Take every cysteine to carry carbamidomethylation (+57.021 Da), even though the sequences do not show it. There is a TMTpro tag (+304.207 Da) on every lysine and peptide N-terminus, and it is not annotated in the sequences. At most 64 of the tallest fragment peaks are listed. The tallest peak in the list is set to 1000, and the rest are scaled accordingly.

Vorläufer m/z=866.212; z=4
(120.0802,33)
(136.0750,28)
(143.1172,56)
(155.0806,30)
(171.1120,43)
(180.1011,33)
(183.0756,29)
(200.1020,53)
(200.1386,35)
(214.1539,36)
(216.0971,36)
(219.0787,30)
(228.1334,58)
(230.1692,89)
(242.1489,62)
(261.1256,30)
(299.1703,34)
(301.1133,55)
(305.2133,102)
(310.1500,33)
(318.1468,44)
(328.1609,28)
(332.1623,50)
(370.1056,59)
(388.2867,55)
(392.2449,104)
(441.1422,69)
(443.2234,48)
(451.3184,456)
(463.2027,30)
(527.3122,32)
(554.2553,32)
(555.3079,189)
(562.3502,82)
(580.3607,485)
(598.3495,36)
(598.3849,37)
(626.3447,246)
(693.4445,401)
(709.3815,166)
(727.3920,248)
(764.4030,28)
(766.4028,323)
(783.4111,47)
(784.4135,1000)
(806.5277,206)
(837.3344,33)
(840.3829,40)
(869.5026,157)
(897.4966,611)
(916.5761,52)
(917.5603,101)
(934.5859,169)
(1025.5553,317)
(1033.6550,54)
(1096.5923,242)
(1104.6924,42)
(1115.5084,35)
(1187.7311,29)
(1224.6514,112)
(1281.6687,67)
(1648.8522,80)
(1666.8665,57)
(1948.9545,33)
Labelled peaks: y1 = 451.3184, y2 = 580.3607, y3 = 693.4445, y4 = 806.5277, y5 = 934.5859, y6 = 1033.6550, y7 = 1104.6924, b1 = 392.2449, b2 = 555.3079, b3 = 626.3447, b4 = 727.3920, b5 = 784.4135, b6 = 897.4966, b7 = 1025.5553, b8 = 1096.5923, b9 = 1224.6514, b10 = 1281.6687, b14 = 1666.8665, y2-H2O = 562.3502, y5-H2O = 916.5761, y5-NH3 = 917.5603, y8-CH4SO = 1187.7311, b4-H2O = 709.3815, b5-H2O = 766.4028, b14-H2O = 1648.8522, b17-H2O = 1948.9545, a2 = 527.3122, a3 = 598.3495, a6 = 869.5026, internal-GI-CO = 143.1172, internal-GI = 171.1120, internal-QA = 200.1020, internal-NI-CO = 200.1386, internal-IQ-CO = 214.1539, internal-TN = 216.0971, internal-M(ox)A = 219.0787, internal-NI = 228.1334, internal-IQ = 242.1489, internal-LM(ox) = 261.1256, internal-GIQ = 299.1703, internal-NDA = 301.1133, internal-M(ox)AV = 318.1468, internal-QAQ = 328.1609, internal-LM(ox)A = 332.1623, internal-TNIN = 443.2234, internal-AMLM(ox) = 463.2027, immonium Y = 136.0750, intact tag = 305.2133
Putative peptide: SYATGIQAQGGTNINDAMLM(ox)AVQLLEK
Confidence: 0.50
Close rivals: SYATGIQAQGGTNINDAM(ox)LMAVQLLEK - 0.45
The doubt is over which residue is modified.
Source protein: Inter-alpha-trypsin inhibitor heavy chain H4 (ITIH4, Q3T052) | Residues: 340-366 | Species: Bos taurus | Observed mass: 3460.819 Da

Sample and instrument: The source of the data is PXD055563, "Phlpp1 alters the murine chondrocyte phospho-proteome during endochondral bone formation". The analysed material came from Mus musculus. Sample conditions: material: chondrocytes; extract: total protein (unenriched); fraction: 11. Digested with trypsin. MS/MS acquired on Orbitrap Fusion Lumos.